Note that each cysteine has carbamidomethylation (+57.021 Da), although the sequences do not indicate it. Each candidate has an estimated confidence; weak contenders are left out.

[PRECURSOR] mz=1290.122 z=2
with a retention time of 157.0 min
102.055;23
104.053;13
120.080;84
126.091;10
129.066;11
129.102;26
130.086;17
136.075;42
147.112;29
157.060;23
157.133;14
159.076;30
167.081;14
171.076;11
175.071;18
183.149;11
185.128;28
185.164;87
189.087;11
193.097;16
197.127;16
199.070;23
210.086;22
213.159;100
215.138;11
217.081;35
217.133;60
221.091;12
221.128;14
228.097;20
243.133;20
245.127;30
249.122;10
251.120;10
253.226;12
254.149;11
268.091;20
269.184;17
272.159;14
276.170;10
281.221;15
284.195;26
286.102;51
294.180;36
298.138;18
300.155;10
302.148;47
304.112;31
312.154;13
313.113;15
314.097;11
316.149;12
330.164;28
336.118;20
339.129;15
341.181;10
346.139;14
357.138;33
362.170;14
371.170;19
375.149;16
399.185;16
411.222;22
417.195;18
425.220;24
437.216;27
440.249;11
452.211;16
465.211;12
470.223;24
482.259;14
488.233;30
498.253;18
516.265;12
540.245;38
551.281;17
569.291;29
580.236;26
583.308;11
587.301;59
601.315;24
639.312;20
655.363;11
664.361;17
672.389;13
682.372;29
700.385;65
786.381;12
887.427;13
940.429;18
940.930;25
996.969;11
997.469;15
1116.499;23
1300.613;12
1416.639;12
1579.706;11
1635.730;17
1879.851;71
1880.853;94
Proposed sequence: VLASSELPFGYDALNDTFVDMFK [0.99]
Theoretical neutral mass: 2578.2301 Da; Matched intensity: 60%; Backbone bonds with an ion: 14 of 22; Residues the ladder does not order: V1-L2, S4-E6, P8-F9, G10-D12, A13-L14, N15-D16
Identified fragments: 102.055 E immonium | 104.053 M immonium | 120.080 F immonium | 129.102 y1-H2O | 130.086 y1-NH3 | 136.075 Y immonium | 147.112 y1 | 185.164 a2 | 213.159 b2 | 254.149 int LAS-H2O | 272.159 int LAS | 276.170 y2-H2O | 284.195 b3 | 286.102 int SSE-H2O | 294.180 y2 | 300.155 int DAL | 302.148 int PFG | 304.112 int SSE | 312.154 int SEL-H2O | 330.164 int SEL | 336.118 int GYD | 346.139 int VDM | 362.170 int FVD | 375.149 int ASSE | 417.195 int SSEL | 425.220 y3 | 440.249 b5-H2O | 465.211 int PFGY | 540.245 y4 | 569.291 b6-H2O | 580.236 int PFGYD | 587.301 b6 | 639.312 y5 | 672.389 a7 | 682.372 b7-H2O | 700.385 b7 | 786.381 y6 | 887.427 y7 | 940.429 y16^2+ | 940.930 y16^2+ 13C | 996.969 y17^2+ | 997.469 y17^2+ 13C | 1116.499 y9 | 1300.613 y11 | 1635.730 y14 | 1879.851 y16 | 1880.853 y16 13C

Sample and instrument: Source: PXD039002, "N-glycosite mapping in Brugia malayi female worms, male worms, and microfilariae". The sample comes from Brugia malayi. Sample details: material: microfilariae; time: microfilariae; treatment: PNGase F deglycosylation in 18O water; extract: total tryptic peptides (no enrichment). Cleavage enzyme: trypsin. Data were collected with HCD fragmentation on Q Exactive.